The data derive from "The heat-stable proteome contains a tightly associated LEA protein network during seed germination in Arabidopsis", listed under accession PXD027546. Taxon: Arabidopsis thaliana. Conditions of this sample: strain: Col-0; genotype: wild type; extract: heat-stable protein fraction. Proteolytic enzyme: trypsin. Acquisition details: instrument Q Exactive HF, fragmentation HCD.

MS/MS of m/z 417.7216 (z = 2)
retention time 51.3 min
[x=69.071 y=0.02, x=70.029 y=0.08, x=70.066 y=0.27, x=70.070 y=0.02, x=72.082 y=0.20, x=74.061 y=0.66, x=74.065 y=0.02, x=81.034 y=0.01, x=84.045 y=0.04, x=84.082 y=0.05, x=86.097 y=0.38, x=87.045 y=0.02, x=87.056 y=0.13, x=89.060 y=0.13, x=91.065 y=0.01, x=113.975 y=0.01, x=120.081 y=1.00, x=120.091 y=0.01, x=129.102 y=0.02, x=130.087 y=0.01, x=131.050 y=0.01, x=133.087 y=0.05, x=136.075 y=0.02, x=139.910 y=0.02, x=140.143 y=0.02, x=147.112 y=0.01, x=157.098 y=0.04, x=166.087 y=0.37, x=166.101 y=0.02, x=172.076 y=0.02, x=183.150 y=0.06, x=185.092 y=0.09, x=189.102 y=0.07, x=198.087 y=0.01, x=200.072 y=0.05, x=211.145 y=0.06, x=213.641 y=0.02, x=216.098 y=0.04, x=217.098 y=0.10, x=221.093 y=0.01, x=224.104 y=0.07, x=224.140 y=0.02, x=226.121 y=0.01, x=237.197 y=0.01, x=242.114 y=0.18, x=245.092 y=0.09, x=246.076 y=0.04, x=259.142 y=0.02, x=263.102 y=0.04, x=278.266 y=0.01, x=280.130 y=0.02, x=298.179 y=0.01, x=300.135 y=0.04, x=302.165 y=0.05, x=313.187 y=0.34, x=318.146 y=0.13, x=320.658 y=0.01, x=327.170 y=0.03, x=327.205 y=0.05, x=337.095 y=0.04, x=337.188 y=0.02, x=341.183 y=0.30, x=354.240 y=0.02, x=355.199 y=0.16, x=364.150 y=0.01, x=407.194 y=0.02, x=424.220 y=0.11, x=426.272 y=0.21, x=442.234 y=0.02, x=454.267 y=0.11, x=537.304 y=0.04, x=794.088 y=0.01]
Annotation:
166.087	y1 +F
280.130	y2 +N
211.145	b2 +IP
298.179	b3 +S
355.199	b4 +G
454.267	b5 +V
263.102	y2-NH3
364.150	y3-NH3
337.188	b4-H2O
537.304	b6-H2O
183.150	a2
327.205	a4
426.272	a5
129.102	internal GV-CO
157.098	internal GV
185.092	internal PS
198.087	internal TN-H2O
216.098	internal TN
224.104	internal PSG-H2O
242.114	internal PSG
341.183	internal PSGV
442.234	internal PSGVT
70.066	P immonium
72.082	V immonium
74.061	T immonium
86.097	L/I immonium
87.056	N immonium
120.081	F immonium
Shortlist: {"IPSGVTNF": "99%"}
Formula: C38H59N9O12
Error: +0.4 ppm
Explained intensity: 71%
Bond coverage: 6 of 7
Observed mass: 833.429 Da
Cleavage: one end was not made by the enzyme
Stretches of unproven order: I1-P2